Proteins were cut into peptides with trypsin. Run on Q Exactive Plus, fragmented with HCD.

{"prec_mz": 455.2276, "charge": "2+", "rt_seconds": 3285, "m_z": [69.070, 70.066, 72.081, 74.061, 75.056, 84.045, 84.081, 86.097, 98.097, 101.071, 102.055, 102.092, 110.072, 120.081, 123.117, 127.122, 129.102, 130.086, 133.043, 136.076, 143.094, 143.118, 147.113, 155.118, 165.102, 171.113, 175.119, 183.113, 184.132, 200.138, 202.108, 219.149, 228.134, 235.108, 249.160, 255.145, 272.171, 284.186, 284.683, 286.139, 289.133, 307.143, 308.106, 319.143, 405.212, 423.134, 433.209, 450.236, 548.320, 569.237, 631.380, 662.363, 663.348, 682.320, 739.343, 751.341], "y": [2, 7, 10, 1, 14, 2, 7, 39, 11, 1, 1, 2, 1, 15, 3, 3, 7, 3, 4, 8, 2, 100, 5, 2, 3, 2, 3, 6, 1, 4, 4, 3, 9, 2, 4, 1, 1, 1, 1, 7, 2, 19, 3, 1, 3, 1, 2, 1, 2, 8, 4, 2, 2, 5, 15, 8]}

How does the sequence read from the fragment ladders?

Precursor at m/z 455.2276 and 2+, hence neutral mass 908.441 Da.

y ladder (C-terminus first), start = water + proton (19.018):
y1 147.113: +128.095 = K
y2 307.143: +160.030 = C(+57.02)
y4 569.237: +262.094 = a gap that may be D + F, or M + M (this step gives no order)
y5 682.320: +113.083 = L/I
y6 739.343: +57.023 = G
Subtract the last y ion from the whole peptide (MH+): 170.10 = L/I with the terminal +57.02

b ladder, read from the N-terminal end, beginning with a proton (1.007):
b1 171.113: +170.106 = L/I with the terminal +57.02
b2 228.134: +57.021 = G

Combined: [+57.0215]-LGL[262.094 Da]C[+57.0215]K. These steps give only the mass of each gap. L = Leu or Ile.

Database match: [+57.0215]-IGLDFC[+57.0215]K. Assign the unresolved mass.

262.094 = DF (calculated 262.095)
Whole peptide: calculated 908.443 Da, measured 908.441.

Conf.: 0.90
Fragment matches:
143.118,a1
86.097,imm L/I
307.143,y2
739.343,y6
120.081,imm F
228.134,b2
569.237,y4
84.081,imm K-NH3
129.102,y1-H2O
286.139,GLD internal
147.113,y1
682.320,y5
133.043,imm C(cam)
200.138,a2
308.106,FC[+57.0215] internal
130.086,y1-NH3
171.113,b1
289.133,y2-H2O
433.209,GLDF internal
423.134,DFC[+57.0215] internal